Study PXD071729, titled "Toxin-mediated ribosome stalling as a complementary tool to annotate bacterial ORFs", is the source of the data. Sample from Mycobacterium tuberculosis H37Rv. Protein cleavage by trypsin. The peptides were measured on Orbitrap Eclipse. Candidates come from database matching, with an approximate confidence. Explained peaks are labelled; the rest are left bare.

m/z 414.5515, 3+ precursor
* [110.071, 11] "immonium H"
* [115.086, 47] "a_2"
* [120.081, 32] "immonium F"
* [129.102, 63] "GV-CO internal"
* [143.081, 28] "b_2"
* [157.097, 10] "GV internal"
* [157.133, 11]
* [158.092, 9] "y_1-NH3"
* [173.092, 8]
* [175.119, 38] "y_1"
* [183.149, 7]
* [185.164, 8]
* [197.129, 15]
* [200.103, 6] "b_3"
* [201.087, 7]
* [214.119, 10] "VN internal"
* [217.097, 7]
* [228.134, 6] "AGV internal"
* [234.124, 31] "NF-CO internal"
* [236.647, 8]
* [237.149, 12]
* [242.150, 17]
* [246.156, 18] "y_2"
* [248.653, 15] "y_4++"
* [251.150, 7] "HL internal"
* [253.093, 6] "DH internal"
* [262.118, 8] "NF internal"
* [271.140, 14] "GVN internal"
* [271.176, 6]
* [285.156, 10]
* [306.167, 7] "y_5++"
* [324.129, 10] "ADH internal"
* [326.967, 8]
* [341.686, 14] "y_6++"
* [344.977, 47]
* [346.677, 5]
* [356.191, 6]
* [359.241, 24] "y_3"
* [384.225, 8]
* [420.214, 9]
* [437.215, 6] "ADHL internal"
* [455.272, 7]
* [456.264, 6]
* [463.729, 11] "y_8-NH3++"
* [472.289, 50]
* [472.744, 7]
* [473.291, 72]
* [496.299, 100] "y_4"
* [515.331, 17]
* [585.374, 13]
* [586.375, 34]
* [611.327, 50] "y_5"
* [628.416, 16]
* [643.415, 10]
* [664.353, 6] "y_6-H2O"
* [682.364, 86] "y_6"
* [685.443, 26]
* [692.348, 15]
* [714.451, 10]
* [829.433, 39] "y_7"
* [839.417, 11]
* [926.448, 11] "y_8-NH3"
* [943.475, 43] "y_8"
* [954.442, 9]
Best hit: AAGVNFADHLAR (99%)
Chemical formula: C54H84N18O16; Theoretical neutral mass: 1240.6313 Da; Mass error: +1.1 ppm; Matched intensity: 60%; Bonds covered: 10 of 11; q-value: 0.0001; From protein: Possible oxidoreductase FadB5 (fadB5, O07721); Position in protein: 37-48